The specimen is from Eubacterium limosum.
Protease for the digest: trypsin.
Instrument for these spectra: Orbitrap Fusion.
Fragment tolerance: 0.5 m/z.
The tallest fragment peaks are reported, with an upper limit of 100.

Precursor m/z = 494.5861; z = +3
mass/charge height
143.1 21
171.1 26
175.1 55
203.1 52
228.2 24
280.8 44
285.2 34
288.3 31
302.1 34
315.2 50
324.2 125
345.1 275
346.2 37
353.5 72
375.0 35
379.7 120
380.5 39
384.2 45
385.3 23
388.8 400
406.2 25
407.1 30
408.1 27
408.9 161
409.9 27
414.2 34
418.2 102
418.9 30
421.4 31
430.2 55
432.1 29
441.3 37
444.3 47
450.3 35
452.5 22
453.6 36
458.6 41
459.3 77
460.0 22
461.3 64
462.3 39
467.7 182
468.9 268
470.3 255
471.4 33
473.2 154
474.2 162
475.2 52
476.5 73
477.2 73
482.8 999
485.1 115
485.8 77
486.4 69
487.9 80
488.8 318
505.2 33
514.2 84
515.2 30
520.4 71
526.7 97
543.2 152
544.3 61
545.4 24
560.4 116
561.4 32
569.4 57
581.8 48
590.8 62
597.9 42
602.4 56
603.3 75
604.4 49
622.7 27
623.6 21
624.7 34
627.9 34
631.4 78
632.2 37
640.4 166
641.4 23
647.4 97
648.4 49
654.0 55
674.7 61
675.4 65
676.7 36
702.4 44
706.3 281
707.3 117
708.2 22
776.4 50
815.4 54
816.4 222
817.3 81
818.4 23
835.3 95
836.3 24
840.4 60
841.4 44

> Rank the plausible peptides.
1) AMVQLYESSQGLR (99%)

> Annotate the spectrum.
203.1 b2+
302.1 b3+
324.2 y6++
345.1 y3+
379.7 y7-H2O++
388.8 y7++
418.2 b7++
430.2 b4+
470.3 y8++
473.2 y4+
488.8 precursor-H2O+++
526.7 y9++
543.2 b5+
544.3 b5+ iso1
560.4 b10-H2O++ or y5+
640.4 y11++
647.4 y6+
648.4 y6+ iso1
706.3 b6+
707.3 b6+ iso1
835.3 b7+
836.3 b7+ iso1

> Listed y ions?
y3, y4, y6, y7, y8, y9 and y11.

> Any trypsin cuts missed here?
Missed cleavages: none.